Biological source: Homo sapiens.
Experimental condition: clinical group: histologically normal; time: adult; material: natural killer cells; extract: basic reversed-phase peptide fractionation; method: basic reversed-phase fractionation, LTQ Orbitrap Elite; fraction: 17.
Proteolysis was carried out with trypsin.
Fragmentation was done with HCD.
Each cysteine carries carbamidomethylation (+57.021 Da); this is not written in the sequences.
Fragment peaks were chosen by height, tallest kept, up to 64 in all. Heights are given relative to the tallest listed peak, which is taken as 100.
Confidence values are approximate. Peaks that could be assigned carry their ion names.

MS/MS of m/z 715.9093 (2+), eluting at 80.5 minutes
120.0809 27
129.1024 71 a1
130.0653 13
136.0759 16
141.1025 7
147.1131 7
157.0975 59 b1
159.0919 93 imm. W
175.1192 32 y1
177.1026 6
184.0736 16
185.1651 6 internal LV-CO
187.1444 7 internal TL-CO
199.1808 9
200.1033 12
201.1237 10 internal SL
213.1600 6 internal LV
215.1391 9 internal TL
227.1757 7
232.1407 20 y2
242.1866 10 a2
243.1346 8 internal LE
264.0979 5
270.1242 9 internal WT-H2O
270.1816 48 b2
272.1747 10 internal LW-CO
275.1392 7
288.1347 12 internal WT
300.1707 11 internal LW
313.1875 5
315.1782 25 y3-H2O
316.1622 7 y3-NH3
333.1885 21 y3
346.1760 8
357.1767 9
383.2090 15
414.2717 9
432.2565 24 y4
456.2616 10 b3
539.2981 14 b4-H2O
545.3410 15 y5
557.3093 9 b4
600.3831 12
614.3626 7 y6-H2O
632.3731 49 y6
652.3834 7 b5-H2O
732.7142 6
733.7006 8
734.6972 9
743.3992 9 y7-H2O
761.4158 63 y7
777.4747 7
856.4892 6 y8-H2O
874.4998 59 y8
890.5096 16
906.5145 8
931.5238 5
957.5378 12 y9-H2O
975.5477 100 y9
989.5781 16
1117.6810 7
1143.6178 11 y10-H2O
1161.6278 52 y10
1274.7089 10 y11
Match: [+43.0058]-LLWTLESLVTGR 0.99
PTMs: carbamylation on the N-terminus
Monoisotopic mass: 1429.7929 Da
Precursor error: +7.8 ppm
Matched intensity: 77%
Cleavages seen: 11 of 11
From protein: Aldehyde dehydrogenase family 16 member A1 (ALDH16A1, Q8IZ83)
Location: 118-129
Organism: Homo sapiens
Order not shown by the fragments: none